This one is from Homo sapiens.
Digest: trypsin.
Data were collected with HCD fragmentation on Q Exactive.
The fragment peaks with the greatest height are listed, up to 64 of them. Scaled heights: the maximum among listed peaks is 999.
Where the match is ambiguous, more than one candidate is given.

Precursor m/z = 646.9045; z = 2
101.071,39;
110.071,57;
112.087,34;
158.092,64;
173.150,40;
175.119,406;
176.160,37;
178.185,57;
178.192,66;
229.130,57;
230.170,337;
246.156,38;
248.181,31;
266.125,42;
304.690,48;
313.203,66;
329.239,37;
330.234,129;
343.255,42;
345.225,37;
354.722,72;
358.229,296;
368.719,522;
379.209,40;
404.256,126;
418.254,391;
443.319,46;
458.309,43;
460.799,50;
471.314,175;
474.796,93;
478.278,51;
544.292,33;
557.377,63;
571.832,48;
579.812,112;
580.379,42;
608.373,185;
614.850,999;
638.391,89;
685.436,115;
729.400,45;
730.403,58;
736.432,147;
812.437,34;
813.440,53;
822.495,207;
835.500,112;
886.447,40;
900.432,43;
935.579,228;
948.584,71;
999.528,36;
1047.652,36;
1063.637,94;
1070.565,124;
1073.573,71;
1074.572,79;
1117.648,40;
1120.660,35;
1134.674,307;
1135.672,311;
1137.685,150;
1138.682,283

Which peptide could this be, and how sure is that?
[TMT6plex]-QLHQVIVAR
P(correct): 99%

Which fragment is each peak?
101.071 immonium Q, 110.071 immonium H, 112.087 immonium R-NH3, 158.092 y1-NH3, 175.119 y1, 229.130 y2-NH3, 230.170 whole tag, 246.156 y2, 266.125 internal HQ, 330.234 a1, 345.225 y3, 358.229 b1, 368.719 b4^2, 379.209 internal LHQ, 418.254 b5^2, 443.319 a2, 458.309 y4, 471.314 b2, 474.796 b6^2, 478.278 internal LHQV, 557.377 y5, 580.379 a3, 608.373 b3, 638.391 precursor-NH3^2, 685.436 y6, 736.432 b4, 822.495 y7, 835.500 b5, 935.579 y8, 948.584 b6, 1047.652 b7

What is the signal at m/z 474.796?
The signal at m/z 474.796 is annotated b6^2: the first 6 residues (QLHQVI), charge 2+.

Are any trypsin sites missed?
The peptide contains none.

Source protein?
Calpain-2 catalytic subunit (CAPN2, P17655), residues 641 to 649.